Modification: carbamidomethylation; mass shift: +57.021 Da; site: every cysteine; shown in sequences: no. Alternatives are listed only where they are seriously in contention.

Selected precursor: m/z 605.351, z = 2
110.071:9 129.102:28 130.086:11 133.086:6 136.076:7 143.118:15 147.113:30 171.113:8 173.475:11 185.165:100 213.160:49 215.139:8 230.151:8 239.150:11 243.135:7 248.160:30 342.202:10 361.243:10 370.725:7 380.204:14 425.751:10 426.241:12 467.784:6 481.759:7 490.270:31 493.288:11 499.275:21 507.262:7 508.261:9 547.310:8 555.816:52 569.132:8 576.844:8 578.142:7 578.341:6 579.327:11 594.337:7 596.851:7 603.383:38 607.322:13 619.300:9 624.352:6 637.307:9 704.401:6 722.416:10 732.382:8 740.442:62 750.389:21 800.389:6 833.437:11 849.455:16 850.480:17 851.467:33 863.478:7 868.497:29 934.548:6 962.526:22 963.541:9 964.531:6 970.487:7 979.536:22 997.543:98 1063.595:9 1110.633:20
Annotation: a(2) = 185.165, y(7) = 997.543, y(5) = 740.442, y(8)++ = 555.816, b(2) = 213.160, y(4) = 603.383, y(6)-NH3 = 851.467, y(7)-H2O++ = 490.270, y(2) = 248.160, y(1) = 147.113, y(6) = 868.497, y(1)-H2O = 129.102, y(7)-H2O = 979.536, y(7)++ = 499.275, y(8) = 1110.633, y(6)-H2O = 850.480, b(6) = 849.455, HK[GG] internal = 380.204, b(5) = 607.322, y(6)-NH3++ = 426.241, a(5) = 579.327, HK[GG]L internal = 493.288, y(1)-NH3 = 130.086, b(3) = 342.202, y(3) = 361.243, y(6)-H2O++ = 425.751, immonium H = 110.071, b(8) = 1063.595, QHK[GG] internal = 508.261, EQHK[GG] internal = 637.307, y(2)-H2O = 230.151, LT internal = 215.139, y(8)-NH3++ = 547.310, HK[GG]LT internal = 594.337, y(5)++ = 370.725, LE internal = 243.135
Best candidate: VLEQHK[GG]LTK [0.99]
PTMs: a diglycine remnant of ubiquitin on K6
Explained intensity: 78%
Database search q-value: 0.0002
Taxon: Mus musculus
Measured neutral mass: 1208.687 Da

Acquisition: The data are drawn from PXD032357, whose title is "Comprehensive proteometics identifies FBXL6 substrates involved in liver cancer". Species of origin: Mus musculus. Recorded for this sample: material: liver tissue; health: tumour-adjacent tissue. Protein cleavage by trypsin. Spectra were acquired by HCD fragmentation; the instrument was Orbitrap Fusion.